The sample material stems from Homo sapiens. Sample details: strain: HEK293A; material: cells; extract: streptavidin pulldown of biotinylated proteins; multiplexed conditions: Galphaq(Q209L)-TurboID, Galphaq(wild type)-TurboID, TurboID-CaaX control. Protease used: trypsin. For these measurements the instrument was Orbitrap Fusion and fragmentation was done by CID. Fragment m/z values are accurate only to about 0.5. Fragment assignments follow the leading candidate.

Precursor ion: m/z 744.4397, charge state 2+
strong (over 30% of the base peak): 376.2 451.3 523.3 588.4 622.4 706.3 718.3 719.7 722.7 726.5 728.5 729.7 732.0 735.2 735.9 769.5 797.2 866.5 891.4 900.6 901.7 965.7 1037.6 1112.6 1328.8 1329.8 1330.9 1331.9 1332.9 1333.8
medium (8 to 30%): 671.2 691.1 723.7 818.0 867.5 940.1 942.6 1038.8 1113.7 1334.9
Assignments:
451.3	y1 +K[TMTpro]
588.4	y2 +H
866.5	y4 +FM
965.7	y5 +V
1112.6	y6 +F
376.2	b1 +[TMTpro]-A
523.3	b2 +F
622.4	b3 +V
769.5	b4 +F
900.6	b5 +M
1037.6	b6 +H
735.2	precursor-H2O++
867.5	y4 iso1
901.7	b5 iso1
1038.8	b6 iso1
1113.7	y6 iso1
Best candidate: [TMTpro]-AFVFMHK[TMTpro] (prob. 99%)
Modifications: a TMTpro tag on the N-terminus and a TMTpro tag on K7
Mass error: +2.2 ppm
Explained intensity: 46%
Bond coverage: 6 of 6
Source protein: Pre-mRNA-splicing factor SYF1 (XAB2, Q9HCS7)
Order not fixed by the main ion series: none